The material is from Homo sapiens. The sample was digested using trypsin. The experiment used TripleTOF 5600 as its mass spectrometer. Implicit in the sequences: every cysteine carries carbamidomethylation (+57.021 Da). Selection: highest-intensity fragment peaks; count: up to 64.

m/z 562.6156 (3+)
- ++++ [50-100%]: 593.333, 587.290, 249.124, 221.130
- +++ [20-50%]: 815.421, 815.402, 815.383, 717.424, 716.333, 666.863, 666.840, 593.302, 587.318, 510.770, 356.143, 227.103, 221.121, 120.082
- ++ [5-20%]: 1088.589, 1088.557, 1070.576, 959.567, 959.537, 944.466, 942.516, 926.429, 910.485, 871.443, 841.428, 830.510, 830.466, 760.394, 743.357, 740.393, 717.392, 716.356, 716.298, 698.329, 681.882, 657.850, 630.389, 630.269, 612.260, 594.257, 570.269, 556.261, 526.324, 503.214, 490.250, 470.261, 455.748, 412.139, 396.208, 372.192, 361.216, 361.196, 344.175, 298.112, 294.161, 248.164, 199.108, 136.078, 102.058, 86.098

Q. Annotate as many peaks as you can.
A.
86.098 L/I immonium
344.175 y2-NH3
356.143 internal-EPE
361.196 y2
412.139 b5-H2O
470.261 internal-LQVE
570.269 y4-NH3
587.290 y4
612.260 b7-H2O
630.269 b7
698.329 y5-H2O
716.333 y5
743.357 b8
815.402 y6
926.429 y7-NH3

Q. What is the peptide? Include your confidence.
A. EGEGGLSLQVEPEWR
Est. probability: 90%

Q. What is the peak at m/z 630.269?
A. The peak at m/z 630.269 belongs to b7, i.e. the first 7 residues (EGEGGLS), charge 1+.

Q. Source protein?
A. Helicase MOV-10 (MOV10, Q9HCE1), residues 986 to 1000.

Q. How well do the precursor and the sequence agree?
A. Expected m/z 562.6092; deviation +11.4 ppm.